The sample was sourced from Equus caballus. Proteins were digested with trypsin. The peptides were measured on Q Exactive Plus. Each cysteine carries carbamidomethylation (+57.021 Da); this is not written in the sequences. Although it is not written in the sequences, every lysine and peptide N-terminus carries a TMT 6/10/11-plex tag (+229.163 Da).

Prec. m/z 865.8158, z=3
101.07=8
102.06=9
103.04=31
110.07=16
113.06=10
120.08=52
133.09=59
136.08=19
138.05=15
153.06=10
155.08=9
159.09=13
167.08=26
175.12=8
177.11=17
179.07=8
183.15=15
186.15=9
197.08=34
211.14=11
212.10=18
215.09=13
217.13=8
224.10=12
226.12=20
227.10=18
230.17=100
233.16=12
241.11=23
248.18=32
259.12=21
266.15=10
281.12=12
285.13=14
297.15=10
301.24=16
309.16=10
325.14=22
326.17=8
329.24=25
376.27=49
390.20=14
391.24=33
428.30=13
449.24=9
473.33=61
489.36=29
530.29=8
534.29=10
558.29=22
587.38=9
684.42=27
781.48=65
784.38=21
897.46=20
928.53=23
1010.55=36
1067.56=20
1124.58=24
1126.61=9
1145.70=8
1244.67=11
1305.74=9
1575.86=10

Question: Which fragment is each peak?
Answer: 230.17 [intact tag], 781.48 [y5], 473.33 [y2], 120.08 [imm. F], 376.27 [y1], 1010.55 [b7], 391.24 [y5²⁺], 684.42 [y4], 1124.58 [b9], 928.53 [y6], 558.29 [b3], 784.38 [b5], 1067.56 [b8], 897.46 [b6], 212.10 [int GGP], 390.20 [b1], 266.15 [int PAP], 309.16 [int PPN], 102.06 [imm. E], 587.38 [y3], 530.29 [a3]

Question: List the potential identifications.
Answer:
1. CPAPELLGGPSVFIFPPNPK (99%)

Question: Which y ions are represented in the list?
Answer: y1, y2, y3, y4, y5 and y6.

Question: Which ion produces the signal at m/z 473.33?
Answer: m/z 473.33 = y2; the last 2 residues (PK), charge 1+.